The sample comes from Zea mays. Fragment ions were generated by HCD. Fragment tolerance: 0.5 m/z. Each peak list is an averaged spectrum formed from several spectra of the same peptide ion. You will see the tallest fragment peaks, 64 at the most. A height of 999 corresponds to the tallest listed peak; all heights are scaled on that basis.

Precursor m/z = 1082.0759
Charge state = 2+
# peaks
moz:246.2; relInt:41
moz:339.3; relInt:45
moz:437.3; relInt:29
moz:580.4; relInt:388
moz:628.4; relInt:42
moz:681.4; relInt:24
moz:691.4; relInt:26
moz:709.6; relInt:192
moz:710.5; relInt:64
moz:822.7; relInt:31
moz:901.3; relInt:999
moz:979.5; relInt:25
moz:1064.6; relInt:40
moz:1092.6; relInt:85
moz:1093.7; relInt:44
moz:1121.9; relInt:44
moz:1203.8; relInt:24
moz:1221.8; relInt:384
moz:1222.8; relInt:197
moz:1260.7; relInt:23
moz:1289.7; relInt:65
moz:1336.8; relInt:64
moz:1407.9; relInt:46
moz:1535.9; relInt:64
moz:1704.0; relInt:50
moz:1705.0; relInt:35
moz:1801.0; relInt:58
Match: GSFAPPAGAADPSGGTLPVPVAVK
Posterior probability: 90%
Order taken from the database: G1-A4, P6-A7, G8-A9, P12-T16, P18-A22, V23-K24
Annotation:
* 246.2 = y2
* 628.4 = b7
* 691.4 = y7-H2O
* 709.6 = y7
* 710.5 = y7 M+1
* 822.7 = y8
* 901.3 = y20++
* 1203.8 = y13-H2O
* 1221.8 = y13
* 1222.8 = y13 M+1
* 1336.8 = y14
* 1407.9 = y15
* 1535.9 = y17
* 1704.0 = y19
* 1705.0 = y19 M+1
* 1801.0 = y20